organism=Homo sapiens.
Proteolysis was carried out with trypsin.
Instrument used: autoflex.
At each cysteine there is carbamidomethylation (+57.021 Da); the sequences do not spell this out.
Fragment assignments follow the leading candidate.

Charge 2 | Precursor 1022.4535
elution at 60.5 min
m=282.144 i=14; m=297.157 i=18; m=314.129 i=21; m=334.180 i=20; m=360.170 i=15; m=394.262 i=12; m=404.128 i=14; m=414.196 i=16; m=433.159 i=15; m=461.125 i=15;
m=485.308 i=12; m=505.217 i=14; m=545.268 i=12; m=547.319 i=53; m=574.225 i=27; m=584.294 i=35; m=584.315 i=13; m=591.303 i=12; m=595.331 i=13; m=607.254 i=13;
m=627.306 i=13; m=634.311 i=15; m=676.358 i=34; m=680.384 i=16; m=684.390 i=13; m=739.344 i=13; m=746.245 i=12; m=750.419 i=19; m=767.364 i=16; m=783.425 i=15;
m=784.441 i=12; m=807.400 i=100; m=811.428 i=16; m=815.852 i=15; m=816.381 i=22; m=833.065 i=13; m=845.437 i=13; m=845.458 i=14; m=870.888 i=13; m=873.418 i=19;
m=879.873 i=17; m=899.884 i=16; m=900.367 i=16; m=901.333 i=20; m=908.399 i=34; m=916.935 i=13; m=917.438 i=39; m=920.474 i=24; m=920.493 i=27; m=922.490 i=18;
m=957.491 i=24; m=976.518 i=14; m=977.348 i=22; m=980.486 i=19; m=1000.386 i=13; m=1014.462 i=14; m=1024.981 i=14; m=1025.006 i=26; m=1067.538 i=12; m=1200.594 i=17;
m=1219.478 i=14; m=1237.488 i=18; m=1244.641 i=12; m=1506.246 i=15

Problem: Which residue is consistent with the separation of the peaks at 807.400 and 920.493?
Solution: They sit 113.093 apart, and that matches leucine or isoleucine (L/I) (residue mass 113.084).

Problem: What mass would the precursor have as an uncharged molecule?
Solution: From (m/z − 1.00728) × 2 we get 2042.892 Da.

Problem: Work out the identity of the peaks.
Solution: 547.32 is y5 | 676.36 is y6 | 807.40 is y7 | 920.49 is y8 | 1067.54 is y9 | 815.85 is y13 2+ | 879.87 is y14 2+ | 908.40 is y15 2+ | 414.20 is b4 | 574.23 is b5 | 977.35 is b8 | 1237.49 is b10 | 870.89 is y14-H2O 2+ | 899.88 is y15-NH3 2+ | 1219.48 is b10-H2O

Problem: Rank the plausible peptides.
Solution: DIGQCCNEFIMEGTLTR
Estimated confidence: 0.99
Other contenders: none